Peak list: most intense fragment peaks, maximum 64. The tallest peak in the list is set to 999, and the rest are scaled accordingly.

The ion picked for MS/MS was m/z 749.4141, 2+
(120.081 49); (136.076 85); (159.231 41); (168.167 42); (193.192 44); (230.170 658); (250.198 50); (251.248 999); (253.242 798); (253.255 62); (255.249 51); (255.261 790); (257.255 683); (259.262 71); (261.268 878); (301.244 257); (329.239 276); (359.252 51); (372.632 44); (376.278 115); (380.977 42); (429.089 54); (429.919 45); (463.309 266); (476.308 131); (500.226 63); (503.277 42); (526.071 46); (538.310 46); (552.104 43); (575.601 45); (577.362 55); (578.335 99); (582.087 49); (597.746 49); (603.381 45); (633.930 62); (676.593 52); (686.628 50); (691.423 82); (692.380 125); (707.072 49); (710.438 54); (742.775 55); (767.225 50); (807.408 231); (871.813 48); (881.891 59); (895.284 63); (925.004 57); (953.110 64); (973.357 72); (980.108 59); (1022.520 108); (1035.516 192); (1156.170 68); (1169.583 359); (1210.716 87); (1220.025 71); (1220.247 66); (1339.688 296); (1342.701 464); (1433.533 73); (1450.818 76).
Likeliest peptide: [TMT6plex]-VFTDDIDSK[TMT6plex], probability 99%
PTMs: a TMT 6/10/11-plex tag on the N-terminus and a TMT 6/10/11-plex tag on K9; Formula: C61[13C]8H110N12[15N]2O22; Calculated mass: 1496.8128 Da; Precursor mass error: +0.6 ppm; Explained intensity: 30%; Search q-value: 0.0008; Protein's organism: Mytilus galloprovincialis; Neutral mass: 1496.814 Da
Matched peaks:
- cleaved tag, 230.170
- y_8, 1169.583
- b_1, 329.239
- y_2, 463.309
- a_1, 301.244
- b_5, 807.408
- b_7, 1035.516
- b_2, 476.308
- b_4, 692.380
- y_1, 376.278
- y_7, 1022.520
- y_3, 578.335
- y_4, 691.423
- b_3, 577.362
- y_1-NH3, 359.252
- imm(F), 120.081

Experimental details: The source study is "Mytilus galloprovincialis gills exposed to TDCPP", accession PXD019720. Taxonomy: Mytilus galloprovincialis. Conditions of this sample: run type: fraction series; material: gills; mixed conditions: control, solvent control (acetone) and TDCPP 10 µg/L at 7 and 28 days; extract: high pH reversed-phase peptide fraction; fraction: fraction 3. Peptides were generated by digestion with trypsin. The spectra were recorded on LTQ Orbitrap Elite.